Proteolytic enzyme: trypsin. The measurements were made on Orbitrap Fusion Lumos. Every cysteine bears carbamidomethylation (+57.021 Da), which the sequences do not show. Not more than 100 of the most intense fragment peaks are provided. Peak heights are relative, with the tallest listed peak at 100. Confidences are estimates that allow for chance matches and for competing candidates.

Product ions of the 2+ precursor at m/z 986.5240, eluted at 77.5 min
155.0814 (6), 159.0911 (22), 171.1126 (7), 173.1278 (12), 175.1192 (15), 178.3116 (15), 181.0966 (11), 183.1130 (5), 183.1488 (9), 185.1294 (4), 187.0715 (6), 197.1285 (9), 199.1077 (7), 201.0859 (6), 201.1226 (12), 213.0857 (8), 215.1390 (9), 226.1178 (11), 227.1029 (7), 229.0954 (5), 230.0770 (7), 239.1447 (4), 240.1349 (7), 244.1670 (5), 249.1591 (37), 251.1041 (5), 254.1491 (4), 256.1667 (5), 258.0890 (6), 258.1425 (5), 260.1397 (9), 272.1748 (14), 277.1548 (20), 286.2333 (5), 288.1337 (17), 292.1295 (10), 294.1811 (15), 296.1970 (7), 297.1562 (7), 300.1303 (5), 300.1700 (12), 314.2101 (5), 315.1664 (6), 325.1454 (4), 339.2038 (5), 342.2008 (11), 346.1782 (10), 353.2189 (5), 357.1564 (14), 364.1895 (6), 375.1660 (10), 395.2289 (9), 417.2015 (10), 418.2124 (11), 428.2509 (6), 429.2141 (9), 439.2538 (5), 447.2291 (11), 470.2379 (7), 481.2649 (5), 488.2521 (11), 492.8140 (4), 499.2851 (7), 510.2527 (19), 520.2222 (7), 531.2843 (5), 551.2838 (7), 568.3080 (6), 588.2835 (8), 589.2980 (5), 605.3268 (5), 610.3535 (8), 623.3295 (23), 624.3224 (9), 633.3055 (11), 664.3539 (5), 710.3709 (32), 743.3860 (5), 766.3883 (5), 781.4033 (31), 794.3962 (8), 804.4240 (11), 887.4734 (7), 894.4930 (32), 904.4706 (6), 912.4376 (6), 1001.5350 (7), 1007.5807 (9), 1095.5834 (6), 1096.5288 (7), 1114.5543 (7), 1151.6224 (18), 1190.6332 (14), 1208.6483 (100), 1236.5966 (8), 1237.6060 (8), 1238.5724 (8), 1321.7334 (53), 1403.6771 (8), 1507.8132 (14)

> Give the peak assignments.
y2 +FK = 294.1811 | y3 +T = 395.2289 | y4 +D = 510.2527 | y6 +SL = 710.3709 | y7 +A = 781.4033 | y8 +L = 894.4930 | y9 +I = 1007.5807 | y11 +GS = 1151.6224 | y12 +G = 1208.6483 | y13 +I = 1321.7334 | y14 +W = 1507.8132 | b2 +LY = 277.1548 | b3 +S = 364.1895 | y5-H2O = 605.3268 | y12-H2O = 1190.6332 | b3-H2O = 346.1782 | b4-H2O = 447.2291 | b5-H2O = 633.3055 | a2 = 249.1591 | IG internal = 171.1126 | SI-CO internal = 173.1278 | SI-H2O internal = 183.1130 | LA internal = 185.1294 | SI internal = 201.1226 | GSI-H2O internal = 240.1349 | YS internal = 251.1041 | GSI internal = 258.1425 | TW-CO internal = 260.1397 | WI-CO internal = 272.1748 | TW internal = 288.1337 | WI internal = 300.1700 | IGGS internal = 315.1664 | STW-H2O internal = 357.1564 | STW internal = 375.1660 | STWI internal = 488.2521 | imm W = 159.0911

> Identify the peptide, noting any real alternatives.
LYSTWIGGSILASLDTFK (confidence 99%)